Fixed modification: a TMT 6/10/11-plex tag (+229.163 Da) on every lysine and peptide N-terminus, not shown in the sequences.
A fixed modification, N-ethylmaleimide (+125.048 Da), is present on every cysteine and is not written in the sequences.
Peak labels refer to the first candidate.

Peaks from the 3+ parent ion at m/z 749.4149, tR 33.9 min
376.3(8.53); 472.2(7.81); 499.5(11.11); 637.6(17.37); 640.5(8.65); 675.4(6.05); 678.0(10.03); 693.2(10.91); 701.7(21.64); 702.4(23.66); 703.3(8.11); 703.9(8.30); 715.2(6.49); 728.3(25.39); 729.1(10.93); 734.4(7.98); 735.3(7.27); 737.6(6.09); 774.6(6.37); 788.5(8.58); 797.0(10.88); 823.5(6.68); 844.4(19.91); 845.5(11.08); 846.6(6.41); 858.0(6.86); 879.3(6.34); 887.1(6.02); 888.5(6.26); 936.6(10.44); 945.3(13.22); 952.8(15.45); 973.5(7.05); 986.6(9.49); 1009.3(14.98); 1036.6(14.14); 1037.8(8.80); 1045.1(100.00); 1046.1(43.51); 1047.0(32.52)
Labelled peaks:
- 376.3: y1 +K
- 640.5: y3 +TY
- 499.5: y4^2+ +K
- 637.6: y6^2+ +FE
- 701.7: y7^2+ +E
- 823.5: y9^2+ +QD
- 952.8: y11^2+ +EE
- 472.2: b2 +LE
- 844.4: b5 +EQD
- 973.5: b6 +E
- 845.5: b5 iso1
First choice: LEEQDEFEKTYK (prob. 99%)
Elemental formula: C93[13C]12H163N18[15N]3O32
Theoretical neutral mass: 2245.2087 Da
Bonds covered: 8 of 11
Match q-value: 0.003
Neutral mass: 2245.223 Da

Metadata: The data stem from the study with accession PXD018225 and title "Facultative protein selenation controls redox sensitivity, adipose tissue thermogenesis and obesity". Source organism: Mus musculus. The peptides come from proteins digested with trypsin. Run on LTQ Orbitrap Velos, fragmented with CID. Fragments were measured at unit resolution, so match them within 0.5 m/z.